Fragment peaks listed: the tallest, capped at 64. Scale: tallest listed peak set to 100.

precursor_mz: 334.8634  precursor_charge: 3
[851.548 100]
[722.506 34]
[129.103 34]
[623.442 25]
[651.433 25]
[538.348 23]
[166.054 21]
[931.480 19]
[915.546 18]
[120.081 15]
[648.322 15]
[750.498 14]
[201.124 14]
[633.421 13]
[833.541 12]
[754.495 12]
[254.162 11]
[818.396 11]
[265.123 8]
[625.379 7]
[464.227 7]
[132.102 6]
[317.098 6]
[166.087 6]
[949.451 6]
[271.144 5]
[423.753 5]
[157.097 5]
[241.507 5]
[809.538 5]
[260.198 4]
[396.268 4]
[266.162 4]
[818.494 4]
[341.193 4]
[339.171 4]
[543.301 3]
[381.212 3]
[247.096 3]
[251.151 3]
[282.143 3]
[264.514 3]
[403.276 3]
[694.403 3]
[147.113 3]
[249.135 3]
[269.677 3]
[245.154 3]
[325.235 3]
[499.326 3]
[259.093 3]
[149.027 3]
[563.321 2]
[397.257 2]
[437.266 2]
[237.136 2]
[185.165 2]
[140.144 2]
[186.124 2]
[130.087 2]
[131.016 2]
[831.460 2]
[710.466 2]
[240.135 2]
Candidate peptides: {"SPRVGKIVM[+15.9949]": "fairly confident, 90%"}
PTMs: oxidation on M9 | Elemental formula: C43H79N13O12S | Theoretical neutral mass: 1001.5692 Da | Mass error: -0.8 ppm | Share of listed intensity explained: 34% | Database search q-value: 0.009 | Neutral mass: 1001.568 Da | Order not fixed by the main ion series: G5-K6
Peak annotations:
157.097: a2
166.054: y1
201.124: y2-CH4SO
265.123: y2
341.193: b3
499.326: y5-CH4SO
563.321: y5
625.379: b6
754.495: y7-CH4SO
818.494: y7
851.548: y8-CH4SO
915.546: y8

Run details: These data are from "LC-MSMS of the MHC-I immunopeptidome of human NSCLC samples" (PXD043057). Sampled organism(s): Homo sapiens. These peptides were analyzed without prior protease digestion. Instrument for these spectra: orbitrap.